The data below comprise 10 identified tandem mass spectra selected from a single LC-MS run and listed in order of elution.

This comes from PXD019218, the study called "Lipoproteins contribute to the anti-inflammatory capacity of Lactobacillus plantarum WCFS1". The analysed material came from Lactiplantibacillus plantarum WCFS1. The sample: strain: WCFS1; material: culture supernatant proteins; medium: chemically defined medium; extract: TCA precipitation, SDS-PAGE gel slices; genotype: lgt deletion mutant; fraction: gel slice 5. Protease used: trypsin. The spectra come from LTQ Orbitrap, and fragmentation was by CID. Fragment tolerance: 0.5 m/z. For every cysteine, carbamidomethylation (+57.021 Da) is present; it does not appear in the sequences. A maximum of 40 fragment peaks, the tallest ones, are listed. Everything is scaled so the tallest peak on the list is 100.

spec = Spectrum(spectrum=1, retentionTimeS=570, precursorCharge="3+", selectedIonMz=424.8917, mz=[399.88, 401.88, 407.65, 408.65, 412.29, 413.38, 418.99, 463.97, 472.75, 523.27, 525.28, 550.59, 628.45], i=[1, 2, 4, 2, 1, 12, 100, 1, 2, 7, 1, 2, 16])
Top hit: QVTKQYNTYK
Confidence: 90%
Also possible: n/a
Annotated peaks:
mz,ion
418.99,precursor-H2O 3+
472.75,y(7) 2+
523.27,y(8) 2+

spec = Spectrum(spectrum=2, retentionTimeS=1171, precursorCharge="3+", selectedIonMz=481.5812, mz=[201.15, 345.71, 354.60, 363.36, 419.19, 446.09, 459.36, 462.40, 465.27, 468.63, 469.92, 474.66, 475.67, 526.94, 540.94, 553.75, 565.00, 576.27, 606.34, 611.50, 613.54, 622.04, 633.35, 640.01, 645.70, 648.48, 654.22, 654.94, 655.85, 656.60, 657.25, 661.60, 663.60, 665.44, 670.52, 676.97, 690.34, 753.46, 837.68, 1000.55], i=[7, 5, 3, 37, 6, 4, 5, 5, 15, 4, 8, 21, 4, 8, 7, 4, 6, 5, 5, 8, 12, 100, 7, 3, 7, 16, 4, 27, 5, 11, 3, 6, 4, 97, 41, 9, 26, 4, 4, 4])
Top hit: LSNKYFGGNVTDK
Confidence: 99%
Also possible: n/a
Annotated peaks:
mz,ion
201.15,b(2)
345.71,y(7) 2+
363.36,y(3)
419.19,y(8) 2+
462.40,y(4)
540.94,b(10) 2+
565.00,y(10) 2+
576.27,y(5)
606.34,b(5)
613.54,y(11)-NH3 2+
622.04,y(11) 2+
633.35,y(6)
656.60,y(12)-H2O 2+
665.44,y(12) 2+
690.34,y(7)
753.46,b(6)
1000.55,y(9)

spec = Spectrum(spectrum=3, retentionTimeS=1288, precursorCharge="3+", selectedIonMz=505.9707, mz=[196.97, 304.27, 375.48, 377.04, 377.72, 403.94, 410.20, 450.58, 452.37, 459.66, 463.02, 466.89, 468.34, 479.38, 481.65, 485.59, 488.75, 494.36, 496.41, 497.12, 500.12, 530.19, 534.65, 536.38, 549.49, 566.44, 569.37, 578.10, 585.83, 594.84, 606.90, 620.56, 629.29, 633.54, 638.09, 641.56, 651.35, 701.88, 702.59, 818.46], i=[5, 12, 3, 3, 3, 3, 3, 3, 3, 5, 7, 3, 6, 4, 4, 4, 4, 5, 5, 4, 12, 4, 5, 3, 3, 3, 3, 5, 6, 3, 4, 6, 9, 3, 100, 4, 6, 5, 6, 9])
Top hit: LKSQIKANLLMEK
Confidence: 90%
Also possible: n/a
Annotated peaks:
mz,ion
500.12,precursor-H2O 3+
629.29,y(11)-H2O 2+ or y(11)-NH3 2+
638.09,y(11) 2+
701.88,y(12) 2+
818.46,y(7)

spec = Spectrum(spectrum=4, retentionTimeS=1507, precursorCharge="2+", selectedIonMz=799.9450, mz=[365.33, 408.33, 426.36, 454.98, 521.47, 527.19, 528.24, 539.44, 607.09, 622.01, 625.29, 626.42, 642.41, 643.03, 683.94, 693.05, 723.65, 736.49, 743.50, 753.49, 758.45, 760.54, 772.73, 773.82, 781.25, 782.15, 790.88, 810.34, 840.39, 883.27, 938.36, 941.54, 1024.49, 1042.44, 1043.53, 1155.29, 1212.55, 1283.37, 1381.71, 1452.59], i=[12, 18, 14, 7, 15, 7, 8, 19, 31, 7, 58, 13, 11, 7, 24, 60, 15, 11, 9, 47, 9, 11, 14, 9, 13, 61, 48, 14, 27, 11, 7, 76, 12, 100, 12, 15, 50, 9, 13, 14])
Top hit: LTTAGLTTSKPYFAK
Confidence: 99%
Also possible: n/a
Annotated peaks:
mz,ion
365.33,y(3)
426.36,b(5)-H2O
527.19,b(11)-H2O 2+
528.24,y(4)
539.44,b(6)-H2O
607.09,y(11) 2+ or y(5)-H2O
625.29,y(5)
626.42,y(5) 13C
642.41,y(12) 2+
683.94,y(13)-H2O 2+
693.05,y(13) 2+
736.49,y(6)-NH3
743.50,y(14) 2+
753.49,y(6)
790.88,precursor-H2O 2+
840.39,y(7)
941.54,y(8)
1024.49,y(9)-H2O
1042.44,y(9)
1043.53,y(9) 13C
1212.55,y(11)
1381.71,b(13)
1452.59,b(14)

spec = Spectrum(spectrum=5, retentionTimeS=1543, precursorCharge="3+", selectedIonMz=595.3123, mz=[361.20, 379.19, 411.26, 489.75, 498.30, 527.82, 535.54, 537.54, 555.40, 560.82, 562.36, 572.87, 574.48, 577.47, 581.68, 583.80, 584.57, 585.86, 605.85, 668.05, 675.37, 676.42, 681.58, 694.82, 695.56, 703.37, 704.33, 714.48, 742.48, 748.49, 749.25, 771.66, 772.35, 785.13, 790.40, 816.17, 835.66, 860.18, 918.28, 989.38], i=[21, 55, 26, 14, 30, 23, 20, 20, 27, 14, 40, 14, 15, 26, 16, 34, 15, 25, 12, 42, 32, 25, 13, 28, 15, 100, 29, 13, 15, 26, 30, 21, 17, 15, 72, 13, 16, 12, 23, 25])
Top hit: KLHPDQFQDLNMVAK
Confidence: 90%
Also possible: n/a
Annotated peaks:
mz,ion
361.20,b(3)-H2O
379.19,b(3)
555.40,b(9) 2+
562.36,y(5)
675.37,y(6)
703.37,y(12) 2+
772.35,y(13) 2+ or y(7)-H2O
790.40,y(7)

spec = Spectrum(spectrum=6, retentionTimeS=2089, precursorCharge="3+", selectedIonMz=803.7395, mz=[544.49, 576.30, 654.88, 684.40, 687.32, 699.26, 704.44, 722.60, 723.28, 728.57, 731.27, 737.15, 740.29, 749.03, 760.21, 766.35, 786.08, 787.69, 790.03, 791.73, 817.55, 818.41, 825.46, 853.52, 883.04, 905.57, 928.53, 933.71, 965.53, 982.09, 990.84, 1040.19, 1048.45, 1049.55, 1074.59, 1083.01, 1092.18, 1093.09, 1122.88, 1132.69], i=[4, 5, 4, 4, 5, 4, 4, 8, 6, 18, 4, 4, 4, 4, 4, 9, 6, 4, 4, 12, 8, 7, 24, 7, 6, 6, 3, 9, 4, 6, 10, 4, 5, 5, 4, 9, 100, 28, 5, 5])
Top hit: LLSDDTDAGKKATEFIQGGWEK
Confidence: 99%
Also possible: n/a
Annotated peaks:
mz,ion
544.49,b(5)
576.30,y(5)
687.32,y(6)-NH3
704.44,y(6)
722.60,y(20)-H2O 3+
728.57,y(20) 3+
766.35,y(21) 3+
790.03,y(14) 2+
817.55,y(7)
825.46,y(15) 2+
853.52,b(16) 2+
883.04,y(16) 2+
933.71,y(17) 2+
990.84,y(18) 2+
1083.01,y(20)-H2O 2+
1092.18,y(20) 2+

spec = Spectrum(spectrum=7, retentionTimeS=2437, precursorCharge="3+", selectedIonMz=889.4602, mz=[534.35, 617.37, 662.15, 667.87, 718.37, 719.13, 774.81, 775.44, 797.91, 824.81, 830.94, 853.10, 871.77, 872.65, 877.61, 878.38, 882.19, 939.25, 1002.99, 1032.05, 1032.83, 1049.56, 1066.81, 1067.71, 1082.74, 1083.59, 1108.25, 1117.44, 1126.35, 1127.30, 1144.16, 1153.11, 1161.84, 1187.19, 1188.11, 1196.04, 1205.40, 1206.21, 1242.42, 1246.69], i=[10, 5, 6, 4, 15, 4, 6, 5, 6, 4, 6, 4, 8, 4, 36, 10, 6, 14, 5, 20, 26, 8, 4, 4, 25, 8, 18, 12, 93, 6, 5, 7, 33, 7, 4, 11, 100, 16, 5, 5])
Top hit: TGVSASTWNTIITRESNWQPYVR
Confidence: 99%
Also possible: n/a
Annotated peaks:
mz,ion
534.35,y(4)
667.87,y(10) 2+
718.37,y(11) 2+
853.10,b(16) 2+
882.19,y(14) 2+
939.25,y(15) 2+
1002.99,b(18) 2+
1032.05,y(16) 2+
1049.56,y(8)
1082.74,y(17) 2+
1117.44,y(18)-H2O 2+ or y(18)-NH3 2+
1126.35,y(18) 2+
1161.84,y(19) 2+
1196.04,y(20)-H2O 2+
1205.40,y(20) 2+
1246.69,b(22) 2+

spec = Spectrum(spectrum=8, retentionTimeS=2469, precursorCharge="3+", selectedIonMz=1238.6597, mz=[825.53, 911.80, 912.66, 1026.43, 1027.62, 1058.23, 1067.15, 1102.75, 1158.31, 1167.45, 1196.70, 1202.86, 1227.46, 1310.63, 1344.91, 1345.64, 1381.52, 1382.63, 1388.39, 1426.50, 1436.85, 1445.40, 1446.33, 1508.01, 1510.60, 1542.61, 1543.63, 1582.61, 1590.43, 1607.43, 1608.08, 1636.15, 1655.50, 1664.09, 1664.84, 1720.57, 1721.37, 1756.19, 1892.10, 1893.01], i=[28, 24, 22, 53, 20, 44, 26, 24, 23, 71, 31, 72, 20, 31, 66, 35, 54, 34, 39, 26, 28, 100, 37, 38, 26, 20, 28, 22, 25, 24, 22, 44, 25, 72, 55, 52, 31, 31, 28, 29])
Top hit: AGDTVWAYAQKYHVSVDKIAEANGLSNPNLIIAGK
Confidence: 90%
Also possible: n/a
Annotated peaks:
mz,ion
825.53,y(8)
911.80,y(18) 2+
1026.43,y(10)
1027.62,y(10) 13C
1058.23,b(19)-H2O 2+
1067.15,b(19) 2+
1102.75,b(20) 2+
1158.31,b(21)-H2O 2+
1167.45,b(21) 2+
1196.70,y(12)
1202.86,b(22) 2+
1310.63,y(13)
1344.91,b(25) 2+
1381.52,y(14)
1382.63,y(14) 13C
1388.39,b(26) 2+
1445.40,b(27) 2+
1510.60,y(15)
1542.61,y(29) 2+ or b(29)-NH3 2+
1607.43,b(30) 2+
1636.15,y(30) 2+
1664.09,b(31) 2+
1720.57,b(32) 2+
1756.19,b(33) 2+

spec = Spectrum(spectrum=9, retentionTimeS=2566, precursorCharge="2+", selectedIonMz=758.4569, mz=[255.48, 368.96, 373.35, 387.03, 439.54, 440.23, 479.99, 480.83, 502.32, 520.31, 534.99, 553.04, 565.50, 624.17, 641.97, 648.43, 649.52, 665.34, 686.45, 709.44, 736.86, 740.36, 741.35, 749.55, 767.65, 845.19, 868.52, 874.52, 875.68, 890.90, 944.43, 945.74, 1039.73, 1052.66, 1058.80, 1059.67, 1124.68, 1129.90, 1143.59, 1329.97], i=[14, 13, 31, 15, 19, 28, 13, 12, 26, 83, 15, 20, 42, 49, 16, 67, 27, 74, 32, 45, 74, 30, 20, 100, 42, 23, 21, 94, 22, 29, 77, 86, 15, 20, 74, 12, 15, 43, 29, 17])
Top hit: SVAEALAILKFTPR
Confidence: 99%
Also possible: n/a
Annotated peaks:
mz,ion
373.35,y(3)
387.03,b(4)
440.23,b(5)-H2O
502.32,y(4)-H2O
520.31,y(4)
565.50,y(10) 2+
648.43,y(5)
649.52,y(5) 13C
665.34,y(12) 2+
749.55,precursor-H2O 2+
868.52,b(9)
874.52,y(7)
875.68,y(7) 13C
945.74,y(8)
1058.80,y(9)
1059.67,y(9) 13C
1129.90,y(10)
1143.59,b(11)
1329.97,y(12)

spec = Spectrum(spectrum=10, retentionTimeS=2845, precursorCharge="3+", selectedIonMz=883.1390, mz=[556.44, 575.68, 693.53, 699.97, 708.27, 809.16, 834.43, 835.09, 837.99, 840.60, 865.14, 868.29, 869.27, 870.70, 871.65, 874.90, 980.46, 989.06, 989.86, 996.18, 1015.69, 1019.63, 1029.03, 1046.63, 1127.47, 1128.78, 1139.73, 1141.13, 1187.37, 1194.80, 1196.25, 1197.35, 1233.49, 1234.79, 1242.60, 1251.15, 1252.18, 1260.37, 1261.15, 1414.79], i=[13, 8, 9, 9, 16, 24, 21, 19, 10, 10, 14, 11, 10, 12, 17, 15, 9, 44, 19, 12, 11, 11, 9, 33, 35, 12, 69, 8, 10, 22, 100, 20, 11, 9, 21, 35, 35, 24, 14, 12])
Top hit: KQIWDNDMSDSTVLQNVVSKVLK
Confidence: 99%
Also possible: n/a
Annotated peaks:
mz,ion
556.44,b(4) or y(5)-H2O
708.27,y(13) 2+
809.16,y(15) 2+
840.60,y(22) 3+
874.90,y(16) 2+
989.06,y(18) 2+
1046.63,y(19) 2+
1127.47,y(10)
1139.73,y(20) 2+
1194.80,b(21) 2+
1196.25,y(21) 2+
1233.49,b(10)
1251.15,b(22) 2+
1260.37,y(22) 2+
1414.79,y(13)